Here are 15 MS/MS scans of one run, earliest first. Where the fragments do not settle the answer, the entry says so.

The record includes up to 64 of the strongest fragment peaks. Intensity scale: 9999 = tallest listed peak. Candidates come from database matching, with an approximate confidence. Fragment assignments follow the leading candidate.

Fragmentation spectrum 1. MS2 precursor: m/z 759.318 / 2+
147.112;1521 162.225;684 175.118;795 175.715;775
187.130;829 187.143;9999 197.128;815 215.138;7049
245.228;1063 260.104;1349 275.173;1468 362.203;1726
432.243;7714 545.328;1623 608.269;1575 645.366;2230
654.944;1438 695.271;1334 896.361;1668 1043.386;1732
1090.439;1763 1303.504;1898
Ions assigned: y1 +K = 147.112; y2 +Q = 275.173; y3 +S = 362.203; y5 +DM = 608.269; y7 +C(+57.02)Q = 896.361; y8 +M(+15.99) = 1043.386; b2 +TL = 215.138; b2-H2O = 197.128; a2 = 187.143; int(MQ) = 260.104
Suggested sequence: TLMQM(+15.99)C(+57.02)QDMSQK selected as M+1
Match confidence: almost certain, 98%
Bond coverage: 7 of 11 | Precursor neutral mass: 1516.621 Da (M+1 peak)

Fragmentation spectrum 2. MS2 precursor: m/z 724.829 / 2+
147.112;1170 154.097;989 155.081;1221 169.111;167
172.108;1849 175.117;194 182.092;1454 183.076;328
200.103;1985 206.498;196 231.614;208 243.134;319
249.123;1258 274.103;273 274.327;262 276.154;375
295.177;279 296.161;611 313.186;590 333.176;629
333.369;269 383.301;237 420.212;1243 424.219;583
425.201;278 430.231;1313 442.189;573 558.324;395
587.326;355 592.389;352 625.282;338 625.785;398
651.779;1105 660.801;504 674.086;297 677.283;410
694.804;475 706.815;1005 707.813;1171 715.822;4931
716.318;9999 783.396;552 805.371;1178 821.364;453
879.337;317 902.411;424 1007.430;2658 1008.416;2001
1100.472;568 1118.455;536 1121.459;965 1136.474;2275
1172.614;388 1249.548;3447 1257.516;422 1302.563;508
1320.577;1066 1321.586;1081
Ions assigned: y1 +K = 147.112; y2 +E = 276.154; y3 +G = 333.176; y4 +S = 420.212; y7 +YTV = 783.396; y9 +SD(+21.98) = 1007.430; y10 +E = 1136.474; y11 +L = 1249.548; y11++ = 625.282; y12 +A = 1320.577; y12++ = 660.801; b2 +QA = 200.103; b3 +L = 313.186; b12 = 1302.563; y10-H2O = 1118.455; b2-H2O = 182.092; b2-NH3 = 183.076; b3-H2O = 295.177; b3-NH3 = 296.161; b4-H2O = 424.219; b4-NH3 = 425.201; a2 = 172.108; precursor-H2O++ = 715.822; precursor-NH3++ = 716.318; int(LE) = 243.134; int(SGE) = 274.103; y11++ iso1 = 625.785; y12 iso1 = 1321.586
Suggested sequence: QALESDYTVSGEK with a sodium ion in place of a proton (+21.982 Da) (unlocalised)
Match confidence: highly likely, 90%
Precursor neutral mass: 1447.643 Da

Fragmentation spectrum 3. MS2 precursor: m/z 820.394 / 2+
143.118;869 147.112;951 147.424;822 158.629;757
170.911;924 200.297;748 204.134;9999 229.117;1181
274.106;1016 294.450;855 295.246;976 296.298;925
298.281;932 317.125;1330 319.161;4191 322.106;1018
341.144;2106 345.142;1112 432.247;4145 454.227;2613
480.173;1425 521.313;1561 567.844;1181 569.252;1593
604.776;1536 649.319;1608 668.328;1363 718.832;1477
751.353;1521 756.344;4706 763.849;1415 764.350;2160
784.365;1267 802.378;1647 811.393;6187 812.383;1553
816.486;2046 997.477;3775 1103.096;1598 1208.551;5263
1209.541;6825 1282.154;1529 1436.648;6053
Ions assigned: y1 +K = 147.112; y2 +G = 204.134; y3 +D = 319.161; y4 +I = 432.247; y5 +D(+21.98) = 569.252; y6 +V = 668.328; y9 +TEV = 997.477; y12++ +DGK = 649.319; y15++ +GGD = 763.849; b12 = 1208.551; b12++ = 604.776; b14 +ID = 1436.648; b14++ = 718.832; a2 = 143.118; precursor-H2O++ = 811.393; int(EV) = 229.117; y15++ iso1 = 764.350
Suggested sequence: LGGDDGKTEVVDIDGK plus a sodium ion in place of a proton (+21.982 Da), site not determined
Match confidence: highly likely, 90%
Precursor neutral mass: 1638.773 Da

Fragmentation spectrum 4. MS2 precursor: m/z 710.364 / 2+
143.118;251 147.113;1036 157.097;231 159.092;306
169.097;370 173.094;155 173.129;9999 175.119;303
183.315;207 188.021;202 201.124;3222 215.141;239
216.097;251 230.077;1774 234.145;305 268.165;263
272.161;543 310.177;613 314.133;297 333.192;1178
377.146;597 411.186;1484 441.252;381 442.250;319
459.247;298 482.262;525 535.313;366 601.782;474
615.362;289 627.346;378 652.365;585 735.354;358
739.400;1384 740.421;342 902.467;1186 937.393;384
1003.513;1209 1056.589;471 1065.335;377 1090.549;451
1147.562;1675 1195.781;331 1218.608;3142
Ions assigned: y1 +K = 147.113; y2 +Y = 310.177; y4 +TA = 482.262; y6 +GI = 652.365; y7 +S = 739.400; y8 +Y = 902.467; y9 +T = 1003.513; y10 +S = 1090.549; y11 +G = 1147.562; y12 +A = 1218.608; b2 +TV = 201.124; b3 +A = 272.161; a2 = 173.129; int(TA) = 173.094; int(IT) = 215.141; int(AGS) = 216.097
Suggested sequence: TVAGSTYSGITAYK selected as M+1
Match confidence: almost certain, 99%
Bond coverage: 10 of 13 | Precursor neutral mass: 1418.713 Da (M+1 peak)

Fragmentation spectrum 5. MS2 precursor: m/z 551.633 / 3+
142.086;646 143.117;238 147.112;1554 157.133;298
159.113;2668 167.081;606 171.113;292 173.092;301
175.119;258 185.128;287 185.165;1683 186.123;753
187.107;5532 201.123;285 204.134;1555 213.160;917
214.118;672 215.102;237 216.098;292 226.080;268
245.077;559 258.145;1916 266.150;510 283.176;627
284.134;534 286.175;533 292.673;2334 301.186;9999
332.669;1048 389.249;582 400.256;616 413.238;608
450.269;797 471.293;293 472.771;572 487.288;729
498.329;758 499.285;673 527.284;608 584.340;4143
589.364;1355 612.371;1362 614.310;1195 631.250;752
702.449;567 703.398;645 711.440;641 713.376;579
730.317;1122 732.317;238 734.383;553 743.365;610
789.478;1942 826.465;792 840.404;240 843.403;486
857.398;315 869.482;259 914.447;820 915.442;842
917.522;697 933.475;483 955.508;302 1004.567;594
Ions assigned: y1 +K = 147.112; y2 +G = 204.134; y3 +P = 301.186; y4 +V = 400.256; y5 +S = 487.288; y6 +P = 584.340; y6++ = 292.673; b2 +IV = 213.160; b4 +K(+58.01)V = 498.329; b5 +N = 612.371; b6 +V = 711.440; b7 +D = 826.465; b8 +E = 955.508; y2-H2O = 186.123; y2-NH3 = 187.107; y3-H2O = 283.176; a2 = 185.165; int(VN) = 214.118; int(VD) = 215.102; int(DE) = 245.077; int(VK(+58.01)) = 286.175; int(VK(+58.01)VN) = 499.285
Suggested sequence: IVK(+58.01)VNVDENPSVPGK
Match confidence: more likely than not, 75%
Precursor neutral mass: 1651.877 Da

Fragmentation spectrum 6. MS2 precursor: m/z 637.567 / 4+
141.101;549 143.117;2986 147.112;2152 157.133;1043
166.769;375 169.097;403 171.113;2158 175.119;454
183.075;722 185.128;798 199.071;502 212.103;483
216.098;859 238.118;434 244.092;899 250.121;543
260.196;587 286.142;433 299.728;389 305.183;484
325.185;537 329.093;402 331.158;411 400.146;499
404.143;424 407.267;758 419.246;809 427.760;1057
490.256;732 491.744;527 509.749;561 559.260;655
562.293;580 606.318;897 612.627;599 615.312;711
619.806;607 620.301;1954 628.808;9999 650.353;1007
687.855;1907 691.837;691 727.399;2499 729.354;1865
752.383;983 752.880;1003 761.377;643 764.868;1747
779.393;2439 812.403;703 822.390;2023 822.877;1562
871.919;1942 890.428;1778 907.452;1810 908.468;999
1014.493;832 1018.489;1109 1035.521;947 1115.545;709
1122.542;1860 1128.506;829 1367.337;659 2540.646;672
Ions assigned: y1 +K = 147.112; y2 +L = 260.196; y3 +F = 407.267; y5 +NE = 650.353; y6 +E = 779.393; y7 +Q = 907.452; y8 +Q = 1035.521; y9 +S = 1122.542; b3 +KDS = 331.158; b12++ = 628.808; y6-H2O = 761.377; y7-NH3 = 890.428; y8-NH3 = 1018.489; y8-NH3++ = 509.749; b11-H2O++ = 562.293; b12-H2O++ = 619.806; b12-NH3++ = 620.301; int(PNI) = 325.185
Suggested sequence: KDSKPNIVGDSDPASQQENEFLK selected as M+1
Match confidence: highly likely, 90%
Bond coverage: 10 of 22 | Precursor neutral mass: 2546.239 Da (M+1 peak)

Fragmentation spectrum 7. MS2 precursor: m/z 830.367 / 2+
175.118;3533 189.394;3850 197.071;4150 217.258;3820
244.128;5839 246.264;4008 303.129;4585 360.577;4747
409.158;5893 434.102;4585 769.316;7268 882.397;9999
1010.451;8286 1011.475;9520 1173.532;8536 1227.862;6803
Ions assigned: y1 +R = 175.118; y6 = 769.316; y7 +I = 882.397; y8 +Q = 1010.451; y9 +Y = 1173.532; b3 +SGV = 244.128
Suggested sequence: SGVENYQINYDSN(+0.98)R
Match confidence: more likely than not, 75%
Not ruled out: SGVENYQIN(+0.98)YDSNR (less likely, 10%)
The fragments leave the site open.
Precursor neutral mass: 1658.719 Da

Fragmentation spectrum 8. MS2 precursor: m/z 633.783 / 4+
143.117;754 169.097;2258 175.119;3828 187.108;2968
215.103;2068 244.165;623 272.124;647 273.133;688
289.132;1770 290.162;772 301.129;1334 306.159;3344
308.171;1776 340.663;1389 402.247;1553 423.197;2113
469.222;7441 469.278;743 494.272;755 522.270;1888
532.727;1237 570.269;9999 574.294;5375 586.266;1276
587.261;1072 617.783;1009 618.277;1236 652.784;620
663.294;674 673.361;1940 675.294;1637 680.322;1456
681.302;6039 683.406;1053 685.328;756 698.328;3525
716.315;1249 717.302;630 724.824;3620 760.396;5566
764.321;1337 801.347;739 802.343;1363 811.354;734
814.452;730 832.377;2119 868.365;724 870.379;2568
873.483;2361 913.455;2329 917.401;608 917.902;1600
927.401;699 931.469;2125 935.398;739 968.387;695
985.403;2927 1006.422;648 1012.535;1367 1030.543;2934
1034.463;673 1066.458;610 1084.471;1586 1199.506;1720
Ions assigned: y1 +R = 175.119; y2 +M = 306.159; y3 +Y = 469.222; y4 +T = 570.269; y5 +Q = 698.328; y7 +GD = 870.379; y8 +D = 985.403; y9 +V = 1084.471; y10 +D = 1199.506; b2 +VD = 215.103; b3 +G = 272.124; b5 +LH = 522.270; b6 +Y = 685.328; b9 +FSD = 1034.463; b12++ +NK(+57.02)D = 724.824; b16++ = 917.902; y2-NH3 = 289.132; y5-H2O = 680.322; y5-NH3 = 681.302; y5-H2O++ = 340.663; y9-H2O = 1066.458; b12-NH3++ = 716.315; a2 = 187.108; a5 = 494.272; int(HY-CO) = 273.133; int(HY) = 301.129; int(GLH) = 308.171; int(DGLH) = 423.197
Suggested sequence: VDGLHYFSDNK(+57.02)DVDGDQTYMR
Match confidence: more likely than not, 70%
Precursor neutral mass: 2531.103 Da

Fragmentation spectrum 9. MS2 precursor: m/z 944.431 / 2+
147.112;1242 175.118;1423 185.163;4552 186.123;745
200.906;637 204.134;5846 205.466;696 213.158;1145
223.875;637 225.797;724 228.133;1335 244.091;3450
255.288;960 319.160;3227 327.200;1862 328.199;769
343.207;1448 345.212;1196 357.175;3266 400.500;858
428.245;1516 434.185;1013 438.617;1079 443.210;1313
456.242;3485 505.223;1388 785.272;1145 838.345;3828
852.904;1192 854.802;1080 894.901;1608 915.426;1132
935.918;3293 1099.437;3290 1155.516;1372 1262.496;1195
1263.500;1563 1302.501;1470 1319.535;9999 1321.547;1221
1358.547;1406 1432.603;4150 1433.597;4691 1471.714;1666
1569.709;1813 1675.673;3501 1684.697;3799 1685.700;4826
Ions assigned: y1 +K = 147.112; y2 +G = 204.134; y3 +D = 319.160; y4 +D = 434.185; y5 +A = 505.223; y7 +E(+21.98)E = 785.272; y10 +TNV = 1099.437; y11 +Y = 1262.496; y12 +G = 1319.535; y13 +L = 1432.603; y15 +NE = 1675.673; y15++ = 838.345; y16++ +L = 894.901; b2 +VL = 213.158; b3 +N = 327.200; b4 +E = 456.242; b14 = 1569.709; b15 +D = 1684.697; y2-H2O = 186.123; y12-NH3 = 1302.501; a2 = 185.163; a4 = 428.245; precursor-NH3++ = 935.918; int(LN) = 228.133; int(NE) = 244.091; int(LNE) = 357.175; y11 iso1 = 1263.500; y13 iso1 = 1433.597; b15 iso1 = 1685.700
Suggested sequence: VLNELGYTNVEEADDGK with a sodium ion in place of a proton (+21.982 Da) (unlocalised)
Match confidence: highly likely, 90%
Precursor neutral mass: 1886.847 Da

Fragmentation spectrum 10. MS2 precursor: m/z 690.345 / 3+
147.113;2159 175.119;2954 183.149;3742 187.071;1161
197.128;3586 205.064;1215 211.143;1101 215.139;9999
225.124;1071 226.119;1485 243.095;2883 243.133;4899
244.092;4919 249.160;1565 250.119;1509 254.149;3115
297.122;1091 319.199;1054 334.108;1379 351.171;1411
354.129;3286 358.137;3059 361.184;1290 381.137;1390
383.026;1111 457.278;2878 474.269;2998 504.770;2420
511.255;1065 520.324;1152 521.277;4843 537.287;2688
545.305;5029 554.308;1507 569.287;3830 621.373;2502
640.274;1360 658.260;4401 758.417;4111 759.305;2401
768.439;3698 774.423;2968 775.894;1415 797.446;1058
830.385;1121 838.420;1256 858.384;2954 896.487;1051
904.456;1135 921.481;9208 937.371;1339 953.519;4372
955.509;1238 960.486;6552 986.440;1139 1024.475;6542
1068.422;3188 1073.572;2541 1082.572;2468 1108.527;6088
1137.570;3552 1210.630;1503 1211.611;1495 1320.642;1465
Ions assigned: y1 +R = 175.119; y4 +VVF = 520.324; y5 +T = 621.373; y6 +F = 768.439; y7 +Q = 896.487; y8 +G = 953.519; y9 +E = 1082.572; y10 +Q = 1210.630; b5 = 658.260; b6 +T = 759.305; b7 +V = 858.384; b8 +Q = 986.440; a7 = 830.385
Suggested sequence: C(+57.02)RPEDTVQEGQFTVVFR selected as M+1
Match confidence: highly likely, 90%
Bond coverage: 10 of 16 | Precursor neutral mass: 2068.013 Da (M+1 peak)

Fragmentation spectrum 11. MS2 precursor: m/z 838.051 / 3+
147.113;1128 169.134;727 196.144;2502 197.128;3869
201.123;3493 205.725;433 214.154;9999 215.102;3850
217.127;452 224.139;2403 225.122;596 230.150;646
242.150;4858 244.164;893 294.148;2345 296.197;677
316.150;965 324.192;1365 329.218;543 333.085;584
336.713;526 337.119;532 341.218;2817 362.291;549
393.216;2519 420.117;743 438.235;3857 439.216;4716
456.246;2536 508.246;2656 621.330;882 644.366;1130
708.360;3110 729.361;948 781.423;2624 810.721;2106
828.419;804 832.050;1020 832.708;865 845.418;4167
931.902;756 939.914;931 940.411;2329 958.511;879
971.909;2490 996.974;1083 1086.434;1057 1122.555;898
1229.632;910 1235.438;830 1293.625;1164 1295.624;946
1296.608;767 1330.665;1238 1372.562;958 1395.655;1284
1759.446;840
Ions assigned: y1 +K = 147.113; y2 +M(+15.99) = 294.148; y3 +V = 393.216; y4 +D = 508.246; y5 +I = 621.330; y6 +S = 708.360; y7 +H = 845.418; y8 +L = 958.511; y11 +GDY = 1293.625; y17++ = 971.909; b2 +QI = 242.150; b3 +V = 341.218; b4 +D = 456.246; y2-CH4SO = 230.150; y3-CH4SO = 329.218; y6-CH4SO = 644.366; y7-CH4SO = 781.423; y12-CH4SO = 1330.665; y17-CH4SO++ = 939.914; b2-H2O = 224.139; b2-NH3 = 225.122; b3-NH3 = 324.192; b4-H2O = 438.235; b4-NH3 = 439.216; b13-H2O = 1372.562; a2 = 214.154; precursor-NH3+++ = 832.050; int(IS) = 201.123; int(VD) = 215.102; int(DIS) = 316.150; int(GC(+57.02)D) = 333.085; int(SGC(+57.02)D) = 420.117; y17-CH4SO++ iso1 = 940.411
Suggested sequence: QIVDISGC(+57.02)DETGDYLHSIDVM(+15.99)K selected as M+1
Match confidence: almost certain, 99%
Bond coverage: 13 of 21 | Precursor neutral mass: 2511.131 Da (M+1 peak)

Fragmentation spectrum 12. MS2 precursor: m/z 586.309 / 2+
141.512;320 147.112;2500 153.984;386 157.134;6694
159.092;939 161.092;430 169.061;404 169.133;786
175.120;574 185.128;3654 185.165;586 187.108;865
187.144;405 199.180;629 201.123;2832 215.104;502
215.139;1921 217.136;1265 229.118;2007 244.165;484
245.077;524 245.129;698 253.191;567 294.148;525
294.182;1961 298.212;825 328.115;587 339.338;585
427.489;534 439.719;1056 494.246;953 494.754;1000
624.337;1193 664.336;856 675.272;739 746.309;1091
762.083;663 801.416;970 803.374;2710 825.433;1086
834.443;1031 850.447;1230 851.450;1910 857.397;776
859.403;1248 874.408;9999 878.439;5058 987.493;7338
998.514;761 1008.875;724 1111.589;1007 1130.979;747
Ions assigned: y1 +K = 147.112; y2 +F = 294.182; y6 = 803.374; y7 +A = 874.408; y8 +I = 987.493; y8++ = 494.246; b2 +AL = 185.128; b3 +I = 298.212; b8 = 878.439; a2 = 157.134; a8 = 850.447
Suggested sequence: ALIAFNPEFK with a sodium ion in place of a proton (+21.982 Da); the site is not settled
Match confidence: highly likely, 90%
Precursor neutral mass: 1170.603 Da

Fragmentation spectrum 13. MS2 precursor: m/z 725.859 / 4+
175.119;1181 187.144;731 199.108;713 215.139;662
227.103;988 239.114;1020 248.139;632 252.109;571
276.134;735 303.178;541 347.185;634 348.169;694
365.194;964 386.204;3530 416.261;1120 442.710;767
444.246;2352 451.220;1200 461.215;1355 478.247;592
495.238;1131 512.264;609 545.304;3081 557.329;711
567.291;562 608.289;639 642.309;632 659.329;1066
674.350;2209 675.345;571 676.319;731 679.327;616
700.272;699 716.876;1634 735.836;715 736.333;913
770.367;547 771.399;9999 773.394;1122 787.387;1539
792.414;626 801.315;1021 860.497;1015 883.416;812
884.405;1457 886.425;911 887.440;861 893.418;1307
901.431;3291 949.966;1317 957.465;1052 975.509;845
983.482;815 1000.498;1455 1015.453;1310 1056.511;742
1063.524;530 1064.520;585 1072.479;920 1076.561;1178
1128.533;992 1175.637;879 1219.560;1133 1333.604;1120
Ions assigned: y1 +R = 175.119; y2 +Q = 303.178; y3 +I = 416.261; y4 +E = 545.304; y5 +E = 674.350; y6 +P = 771.399; y6++ = 386.204; y7 +D = 886.425; y8 +A = 957.465; y9 +D = 1072.479; y10 +F = 1219.560; y11 +N = 1333.604; y12++ +H = 735.836; y15++ +TIT = 893.418; y16++ +I = 949.966; y18++ +NV = 1056.511; b3 +QVH = 365.194; b4 +F = 512.264; b5 +F = 659.329; b6 +Q = 787.387; b7 +N = 901.431; b7++ = 451.220; b8 +V = 1000.498; b18++ = 1064.520; b3-H2O = 347.185; b3-NH3 = 348.169; b4-NH3 = 495.238; b5-NH3 = 642.309; b6-NH3 = 770.367; b7-H2O = 883.416; b7-NH3 = 884.405; b7-NH3++ = 442.710; b8-NH3 = 983.482; int(IT-CO) = 187.144; int(PE-CO) = 199.108; int(IT) = 215.139; int(PE) = 227.103; int(TH) = 239.114; int(FQ-CO) = 248.139; int(HN) = 252.109; int(FQ) = 276.134; y12++ iso1 = 736.333
Suggested sequence: QVHFFQNVITITHNFDADPEEIQR selected as M+2
Match confidence: almost certain, 99%
Bond coverage: 19 of 23 | Precursor neutral mass: 2899.407 Da (M+2 peak)

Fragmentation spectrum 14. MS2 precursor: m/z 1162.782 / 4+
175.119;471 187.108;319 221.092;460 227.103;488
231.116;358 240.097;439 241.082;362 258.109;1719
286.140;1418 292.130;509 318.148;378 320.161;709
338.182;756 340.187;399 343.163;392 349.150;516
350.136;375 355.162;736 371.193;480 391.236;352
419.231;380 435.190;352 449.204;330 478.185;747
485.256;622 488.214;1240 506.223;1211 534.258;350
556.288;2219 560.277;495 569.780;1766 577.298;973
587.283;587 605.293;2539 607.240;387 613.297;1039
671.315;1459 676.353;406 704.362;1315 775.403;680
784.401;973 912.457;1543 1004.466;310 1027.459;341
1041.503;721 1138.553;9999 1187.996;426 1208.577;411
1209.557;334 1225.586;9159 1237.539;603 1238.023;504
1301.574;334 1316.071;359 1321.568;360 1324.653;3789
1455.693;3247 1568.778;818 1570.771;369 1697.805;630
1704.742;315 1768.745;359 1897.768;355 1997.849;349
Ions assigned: y1 +R = 175.119; y2 +Y = 338.182; y4 +AF = 556.288; y5 +D = 671.315; y6 +I = 784.401; y7 +Q = 912.457; y8 +E = 1041.503; y9 +P = 1138.553; y9++ = 569.780; y10 +S = 1225.586; y10++ = 613.297; y11 +V = 1324.653; y12 +M = 1455.693; y13 +I = 1568.778; b3 +ADV = 286.140; b4 +Y = 449.204; b5 +G = 506.223; b6 +V = 605.293; b7 +V = 704.362; b8 +A = 775.403; b10 +ND = 1004.466; b5-H2O = 488.214; b6-H2O = 587.283; a6 = 577.298; int(VS) = 187.108; int(YG) = 221.092; int(PE) = 227.103; int(MV) = 231.116; int(QE-H2O) = 240.097; int(QE) = 258.109; int(YQ) = 292.130; int(MVS) = 318.148; int(VYG) = 320.161; int(NDI) = 343.163; int(GYQ) = 349.150; int(YDA) = 350.136; int(PEQ) = 355.162; int(QEI) = 371.193; int(VYGV) = 419.231; int(DVYG) = 435.190; int(YQEI) = 534.258
Suggested sequence: ADVYGVVANDYDANDINRDDLYEGYQEIMVSPEQIDAFYR selected as M+2
Match confidence: highly likely, 90%
Bond coverage: 19 of 39 | Precursor neutral mass: 4647.099 Da (M+2 peak)

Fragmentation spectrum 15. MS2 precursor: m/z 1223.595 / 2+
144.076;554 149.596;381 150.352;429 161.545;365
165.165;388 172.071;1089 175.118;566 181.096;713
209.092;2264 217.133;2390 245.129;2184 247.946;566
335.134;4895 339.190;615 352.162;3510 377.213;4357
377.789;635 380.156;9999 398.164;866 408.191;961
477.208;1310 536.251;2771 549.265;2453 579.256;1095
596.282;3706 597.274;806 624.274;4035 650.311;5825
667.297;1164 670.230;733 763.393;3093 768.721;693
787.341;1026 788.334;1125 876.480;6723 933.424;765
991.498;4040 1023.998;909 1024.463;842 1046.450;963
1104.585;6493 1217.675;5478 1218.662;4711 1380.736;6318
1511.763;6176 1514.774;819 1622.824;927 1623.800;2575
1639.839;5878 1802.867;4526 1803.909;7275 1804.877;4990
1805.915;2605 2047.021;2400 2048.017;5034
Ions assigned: y1 +R = 175.118; y3 +TT = 377.213; y5 +GD = 549.265; y6 +T = 650.311; y7 +I = 763.393; y8 +L = 876.480; y9 +D = 991.498; y10 +L = 1104.585; y11 +I = 1217.675; y12 +Y = 1380.736; y13 +M = 1511.763; y14 +Q = 1639.839; y15 +Y = 1802.867; y17 +PF = 2047.021; y17++ = 1023.998; b4 = 398.164; b8 = 933.424; y14-NH3 = 1622.824; b2-H2O = 209.092; b4-H2O = 380.156; b5-H2O = 477.208; b6-H2O = 624.274; b7-H2O = 787.341; b7-NH3 = 788.334; b9-H2O = 1046.450; int(GN-CO) = 144.076; int(GN) = 172.071; int(PF-CO) = 217.133; int(PF) = 245.129; int(PFY) = 408.191; int(PFYQ) = 536.251; y17 iso1 = 2048.017
Suggested sequence: EPGNPFYQMYILDLITGDTTR selected as M+2
Match confidence: almost certain, 99%
Bond coverage: 14 of 20 | Precursor neutral mass: 2445.175 Da (M+2 peak)

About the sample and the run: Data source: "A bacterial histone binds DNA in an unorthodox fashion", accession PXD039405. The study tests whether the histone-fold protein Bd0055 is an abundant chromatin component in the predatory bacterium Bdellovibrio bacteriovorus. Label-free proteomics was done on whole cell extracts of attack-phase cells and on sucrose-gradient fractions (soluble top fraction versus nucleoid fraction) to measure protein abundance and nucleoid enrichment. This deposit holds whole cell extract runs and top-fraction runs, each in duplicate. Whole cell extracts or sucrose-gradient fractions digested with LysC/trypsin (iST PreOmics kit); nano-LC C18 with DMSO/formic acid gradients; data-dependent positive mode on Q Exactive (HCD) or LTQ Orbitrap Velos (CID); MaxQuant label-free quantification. Sample conditions: organism: Bdellovibrio bacteriovorus; material: cells; extract: whole cell extract; method: Q Exactive, HCD, 120 min gradient. The proteins underwent trypsin digestion. Fragment ions were generated by HCD.